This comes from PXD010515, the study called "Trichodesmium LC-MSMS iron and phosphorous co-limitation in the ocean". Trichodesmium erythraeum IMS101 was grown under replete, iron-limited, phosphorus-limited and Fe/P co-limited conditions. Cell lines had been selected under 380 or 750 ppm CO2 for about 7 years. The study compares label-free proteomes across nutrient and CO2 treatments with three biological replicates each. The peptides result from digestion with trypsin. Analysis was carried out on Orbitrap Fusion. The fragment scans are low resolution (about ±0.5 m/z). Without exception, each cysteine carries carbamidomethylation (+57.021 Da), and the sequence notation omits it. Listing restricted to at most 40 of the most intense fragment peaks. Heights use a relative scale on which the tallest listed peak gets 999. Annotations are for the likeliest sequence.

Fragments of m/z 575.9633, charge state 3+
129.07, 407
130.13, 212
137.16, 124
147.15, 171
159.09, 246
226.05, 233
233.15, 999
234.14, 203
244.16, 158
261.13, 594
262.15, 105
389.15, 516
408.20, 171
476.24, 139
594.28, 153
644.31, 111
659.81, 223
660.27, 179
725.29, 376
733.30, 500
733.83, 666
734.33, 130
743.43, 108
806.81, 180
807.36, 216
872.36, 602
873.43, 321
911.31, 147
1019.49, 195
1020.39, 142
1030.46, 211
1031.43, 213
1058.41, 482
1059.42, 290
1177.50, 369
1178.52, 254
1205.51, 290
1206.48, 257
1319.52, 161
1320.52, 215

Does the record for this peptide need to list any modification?
No, nothing to report.

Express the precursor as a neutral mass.
Neutral mass: 1724.868 Da; formula: (m/z − 1.00728) × 3.

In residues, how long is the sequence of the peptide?
Peptide length = 14 residues.

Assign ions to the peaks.
147.15,y1
594.28,y4
807.36,y13^2
129.07,y1-H2O
233.15,a2
244.16,y2-NH3 or b2-NH3
261.13,y2 or b2
408.20,y3 or b3
659.81,y11^2 or b11^2
733.30,y12^2 or b12^2
159.09,imm. W

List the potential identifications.
1) LFFGDRPVAEWFNK (99%)